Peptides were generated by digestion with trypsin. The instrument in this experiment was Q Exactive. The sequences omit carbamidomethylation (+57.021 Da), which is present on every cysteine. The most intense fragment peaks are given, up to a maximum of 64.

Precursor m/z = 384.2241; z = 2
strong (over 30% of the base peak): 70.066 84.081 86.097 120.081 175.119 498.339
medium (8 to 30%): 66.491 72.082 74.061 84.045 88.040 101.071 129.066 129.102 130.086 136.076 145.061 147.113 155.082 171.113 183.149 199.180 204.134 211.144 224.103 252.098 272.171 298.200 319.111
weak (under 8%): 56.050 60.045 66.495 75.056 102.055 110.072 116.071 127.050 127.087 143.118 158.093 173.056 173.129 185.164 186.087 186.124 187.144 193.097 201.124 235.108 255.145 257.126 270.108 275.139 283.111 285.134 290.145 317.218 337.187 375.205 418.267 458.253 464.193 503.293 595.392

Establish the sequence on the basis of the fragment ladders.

The 2+ precursor at m/z 384.2241 corresponds to a neutral mass of 766.434 Da.

y fragments, read from the C-terminus, starting with one water and one proton (19.018):
y1 175.119: +156.101 = R
y2 272.171: +97.052 = P
y4 498.339: +226.168 = possibly L/I + L/I
y5 595.392: +97.053 = P
Whole peptide (MH+) minus the last y ion: 172.05 = a gap (could be D + G, in either order)

We read the b series from the N-terminus, starting from a proton (1.007):
b2 173.056: +172.049 = a gap (could be D + G, in either order)
b3 270.108: +97.052 = P

Result: (172.049 Da)P(226.168 Da)PR, incomplete where a mass is shown.

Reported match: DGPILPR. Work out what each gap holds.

The gap of 172.049 is DG, calculated 172.048.
The gap of 226.168 is IL, calculated 226.168.
Total: 766.434 Da calculated, 766.434 Da from the precursor.

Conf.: 90%
Peak assignments:
  70.066 immonium P
  86.097 immonium L/I
  88.040 a1
  127.087 int GP-CO
  145.061 a2
  155.082 int GP
  158.093 y1-NH3
  173.056 b2
  175.119 y1
  183.149 int PI-CO
  211.144 int PI
  252.098 b3-H2O
  255.145 y2-NH3
  270.108 b3
  272.171 y2
  298.200 y5++
  498.339 y4
  595.392 y5